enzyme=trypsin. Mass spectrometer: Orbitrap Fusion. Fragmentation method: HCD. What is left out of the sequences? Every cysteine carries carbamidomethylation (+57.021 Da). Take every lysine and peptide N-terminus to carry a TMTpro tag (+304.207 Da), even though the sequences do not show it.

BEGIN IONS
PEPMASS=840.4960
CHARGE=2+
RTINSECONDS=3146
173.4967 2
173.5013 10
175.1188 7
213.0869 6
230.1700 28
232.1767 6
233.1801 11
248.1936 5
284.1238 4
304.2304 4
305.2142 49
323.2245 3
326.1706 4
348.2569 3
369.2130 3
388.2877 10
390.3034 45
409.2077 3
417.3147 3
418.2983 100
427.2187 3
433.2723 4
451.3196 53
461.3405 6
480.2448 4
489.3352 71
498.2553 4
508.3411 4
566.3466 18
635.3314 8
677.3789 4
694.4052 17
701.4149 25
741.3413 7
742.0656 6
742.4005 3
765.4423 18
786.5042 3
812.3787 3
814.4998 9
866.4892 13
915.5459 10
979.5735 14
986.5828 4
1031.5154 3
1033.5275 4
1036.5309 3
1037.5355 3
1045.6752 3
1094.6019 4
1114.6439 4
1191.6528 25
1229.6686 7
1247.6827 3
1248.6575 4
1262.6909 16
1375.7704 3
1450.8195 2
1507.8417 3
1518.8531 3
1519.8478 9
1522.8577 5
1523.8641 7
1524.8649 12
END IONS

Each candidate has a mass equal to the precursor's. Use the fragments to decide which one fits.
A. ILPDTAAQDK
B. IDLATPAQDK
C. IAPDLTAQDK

The peptide is IAPDLTAQDK (C). How many b and y ions match? 10 for A, 10 for B and 17 for C.

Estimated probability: 0.99
Fragment annotation:
  213.0869 internal-PD
  284.1238 internal-APD
  305.2142 tag ion
  326.1706 internal-PDL
  390.3034 a1
  418.2983 b1
  427.2187 internal-PDLT
  451.3196 y1
  461.3405 a2
  489.3352 b2
  498.2553 internal-PDLTA
  566.3466 y2
  677.3789 y3-NH3
  694.4052 y3
  701.4149 b4
  765.4423 y4
  786.5042 a5
  814.4998 b5
  866.4892 y5
  915.5459 b6
  979.5735 y6
  986.5828 b7
  1094.6019 y7
  1114.6439 b8
  1191.6528 y8
  1229.6686 b9
  1262.6909 y9